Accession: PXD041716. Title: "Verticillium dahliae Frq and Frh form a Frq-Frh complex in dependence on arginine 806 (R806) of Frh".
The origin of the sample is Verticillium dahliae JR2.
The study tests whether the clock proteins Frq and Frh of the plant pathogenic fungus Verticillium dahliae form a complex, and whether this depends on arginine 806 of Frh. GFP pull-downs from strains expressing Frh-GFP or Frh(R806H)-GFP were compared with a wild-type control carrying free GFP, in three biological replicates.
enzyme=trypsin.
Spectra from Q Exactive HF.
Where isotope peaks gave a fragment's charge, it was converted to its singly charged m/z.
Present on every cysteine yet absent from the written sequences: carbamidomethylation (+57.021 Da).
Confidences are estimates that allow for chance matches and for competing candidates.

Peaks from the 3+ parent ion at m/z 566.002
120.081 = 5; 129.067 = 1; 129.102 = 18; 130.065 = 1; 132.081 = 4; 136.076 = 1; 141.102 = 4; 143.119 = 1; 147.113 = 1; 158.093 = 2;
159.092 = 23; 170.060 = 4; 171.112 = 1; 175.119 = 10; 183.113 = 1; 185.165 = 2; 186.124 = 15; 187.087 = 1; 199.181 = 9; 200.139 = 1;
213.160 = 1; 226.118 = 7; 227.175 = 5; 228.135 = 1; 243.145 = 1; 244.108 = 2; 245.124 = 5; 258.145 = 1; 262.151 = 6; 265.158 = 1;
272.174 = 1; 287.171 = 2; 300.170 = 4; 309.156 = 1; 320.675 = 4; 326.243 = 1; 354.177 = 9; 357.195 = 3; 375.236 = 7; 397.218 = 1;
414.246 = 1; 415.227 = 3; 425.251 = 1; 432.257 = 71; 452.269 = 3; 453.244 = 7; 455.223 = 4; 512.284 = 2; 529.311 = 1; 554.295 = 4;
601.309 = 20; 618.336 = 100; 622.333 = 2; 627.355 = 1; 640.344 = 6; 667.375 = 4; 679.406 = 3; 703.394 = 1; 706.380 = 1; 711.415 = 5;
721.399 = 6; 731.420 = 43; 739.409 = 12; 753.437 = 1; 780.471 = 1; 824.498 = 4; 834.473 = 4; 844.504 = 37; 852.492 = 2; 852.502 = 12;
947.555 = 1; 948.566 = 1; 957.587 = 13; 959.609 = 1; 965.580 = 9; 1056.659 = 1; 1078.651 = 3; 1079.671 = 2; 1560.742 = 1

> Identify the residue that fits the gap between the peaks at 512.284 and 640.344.
Subtraction gives 128.060, which matches the residue mass of glutamine (Q) (128.059).

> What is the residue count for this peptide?
The peptide is 15 residues long.

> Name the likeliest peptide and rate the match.
GKTPQQVLLLWGLSR [99%]

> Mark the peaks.
143.119 internal GL-CO; 158.093 y1-NH3; 159.092 imm W; 171.112 internal GL; 175.119 y1; 185.165 internal VL-CO; 186.124 b2; 199.181 internal LL-CO; 200.139 internal QV-CO; 213.160 internal VL; 226.118 internal PQ; 227.175 internal LL; 228.135 internal QV; 244.108 internal WG; 245.124 y2-NH3; 258.145 internal GLS; 262.151 y2; 272.174 internal LW-CO; 287.171 b3; 300.170 internal LW; 320.675 b6^2; 326.243 internal VLL; 354.177 internal PQQ; 357.195 internal LWG; 375.236 y3; 414.246 y4-H2O; 415.227 y4-NH3; 432.257 y4; 453.244 internal PQQV; 455.223 internal TPQQ; 512.284 b5; 601.309 y5-NH3; 618.336 y5; 622.333 b6-H2O; 640.344 b6; 711.415 a7; 721.399 b7-H2O; 731.420 y6; 739.409 b7; 824.498 a8; 844.504 y7; 852.492 b8; 957.587 y8; 965.580 b9; 1056.659 y9

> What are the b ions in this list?
b2, b3, b5, b6, b7, b8 and b9.

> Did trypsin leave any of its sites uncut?
1 (after K2).

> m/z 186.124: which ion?
At m/z 186.124 the ion is b2, which denotes the first 2 residues (GK), charge 1+.